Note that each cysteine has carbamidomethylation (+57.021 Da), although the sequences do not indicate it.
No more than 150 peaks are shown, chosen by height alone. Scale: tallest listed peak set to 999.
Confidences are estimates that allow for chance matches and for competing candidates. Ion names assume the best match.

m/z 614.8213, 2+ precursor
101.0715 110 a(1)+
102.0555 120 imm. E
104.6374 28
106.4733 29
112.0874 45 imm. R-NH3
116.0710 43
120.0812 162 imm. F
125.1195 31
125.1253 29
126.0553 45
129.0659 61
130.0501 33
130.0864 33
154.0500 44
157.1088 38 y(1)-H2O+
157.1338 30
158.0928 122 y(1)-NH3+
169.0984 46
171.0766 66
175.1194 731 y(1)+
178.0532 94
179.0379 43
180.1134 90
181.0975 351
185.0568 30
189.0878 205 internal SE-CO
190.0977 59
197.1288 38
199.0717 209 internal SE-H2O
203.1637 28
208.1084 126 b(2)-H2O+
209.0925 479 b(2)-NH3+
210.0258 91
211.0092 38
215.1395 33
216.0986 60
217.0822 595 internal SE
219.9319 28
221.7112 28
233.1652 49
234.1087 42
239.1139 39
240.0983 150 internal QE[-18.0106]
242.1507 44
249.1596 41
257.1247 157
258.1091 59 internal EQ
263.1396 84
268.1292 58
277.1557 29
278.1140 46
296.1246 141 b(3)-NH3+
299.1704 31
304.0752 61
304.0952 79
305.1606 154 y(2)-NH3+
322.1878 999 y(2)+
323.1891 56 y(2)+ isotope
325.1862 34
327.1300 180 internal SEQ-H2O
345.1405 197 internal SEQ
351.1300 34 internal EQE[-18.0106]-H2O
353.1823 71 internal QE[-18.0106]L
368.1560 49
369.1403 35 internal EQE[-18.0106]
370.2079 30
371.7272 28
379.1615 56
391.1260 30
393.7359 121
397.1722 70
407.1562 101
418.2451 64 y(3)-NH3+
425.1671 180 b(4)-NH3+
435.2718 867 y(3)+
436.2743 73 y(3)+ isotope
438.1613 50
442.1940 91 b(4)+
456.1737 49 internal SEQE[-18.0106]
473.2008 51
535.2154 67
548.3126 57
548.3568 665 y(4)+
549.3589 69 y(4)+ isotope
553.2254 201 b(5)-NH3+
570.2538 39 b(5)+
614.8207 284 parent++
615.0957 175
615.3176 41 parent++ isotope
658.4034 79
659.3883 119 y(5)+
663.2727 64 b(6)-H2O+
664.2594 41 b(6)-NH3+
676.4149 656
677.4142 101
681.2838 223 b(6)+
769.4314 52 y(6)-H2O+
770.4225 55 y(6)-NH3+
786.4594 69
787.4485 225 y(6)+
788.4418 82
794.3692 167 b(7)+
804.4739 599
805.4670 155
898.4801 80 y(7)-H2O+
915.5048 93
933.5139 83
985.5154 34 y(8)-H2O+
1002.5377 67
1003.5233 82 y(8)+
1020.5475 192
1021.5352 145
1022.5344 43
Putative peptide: QPSEQE[-18.0106]LLFR
Est. probability: 90%
Calculated monoisotopic mass: 1227.6248 Da
Precursor error: +2.7 ppm
Backbone bonds with an ion: 7 of 9
From protein: Histone deacetylase 4 (HDAC4, P56524)
Residues: 582-591
Organism: Homo sapiens

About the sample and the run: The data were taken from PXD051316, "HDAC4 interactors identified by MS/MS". Origin (species): Homo sapiens. The study investigates how HDAC4 forms a complex with HDAC1/HDAC2 to deacetylate H2BK120 and support homologous recombination DNA repair, and how HDAC4 degradation contributes to senescence. For interactor discovery, GFP-tagged HDAC4 was pulled down from leiomyosarcoma cell lysates with GFP-Trap beads (V5-Trap beads as control) and the co-purified proteins were identified by LC-MS/MS. Recorded for this sample: strain: SK-LMS-1; material: cell lysate; genotype: HDAC4-GFP expression; treatment: HDAC4-GFP pull-down (GFP-Trap beads); extract: immunoprecipitate, in-gel trypsin digest; method: nano LC-MS/MS, Top20 data-dependent acquisition. The enzyme used for digestion was trypsin. Ion dissociation was performed by HCD.